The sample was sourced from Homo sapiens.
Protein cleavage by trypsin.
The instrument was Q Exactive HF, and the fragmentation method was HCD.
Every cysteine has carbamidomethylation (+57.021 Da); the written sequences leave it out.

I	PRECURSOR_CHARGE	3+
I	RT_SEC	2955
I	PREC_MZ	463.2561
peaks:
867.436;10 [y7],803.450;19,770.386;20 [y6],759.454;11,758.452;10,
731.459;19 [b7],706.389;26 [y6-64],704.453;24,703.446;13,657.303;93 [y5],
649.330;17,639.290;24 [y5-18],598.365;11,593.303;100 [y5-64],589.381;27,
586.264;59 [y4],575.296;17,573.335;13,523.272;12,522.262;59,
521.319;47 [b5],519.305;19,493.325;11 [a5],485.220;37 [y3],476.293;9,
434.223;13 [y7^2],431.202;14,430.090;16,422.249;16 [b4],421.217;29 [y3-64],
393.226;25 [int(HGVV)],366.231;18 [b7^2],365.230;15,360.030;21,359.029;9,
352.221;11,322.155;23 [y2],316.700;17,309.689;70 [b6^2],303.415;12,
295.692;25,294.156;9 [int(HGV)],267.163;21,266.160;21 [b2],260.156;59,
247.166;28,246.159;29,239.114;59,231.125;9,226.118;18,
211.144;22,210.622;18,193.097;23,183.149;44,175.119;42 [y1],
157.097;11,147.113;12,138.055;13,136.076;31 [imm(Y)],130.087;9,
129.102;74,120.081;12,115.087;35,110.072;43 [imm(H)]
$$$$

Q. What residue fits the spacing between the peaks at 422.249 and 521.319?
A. Difference 99.070, in line with valine (V) (residue mass 99.068).

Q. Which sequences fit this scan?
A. KHGVVPLATYM[Oxidation]R
Confidence in the match: secure, 99%
Alternatives: -

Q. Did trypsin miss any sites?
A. Uncut after K1; total 1.

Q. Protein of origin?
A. Large ribosomal subunit protein eL21 (RPL21, P46778), residues 21 to 32.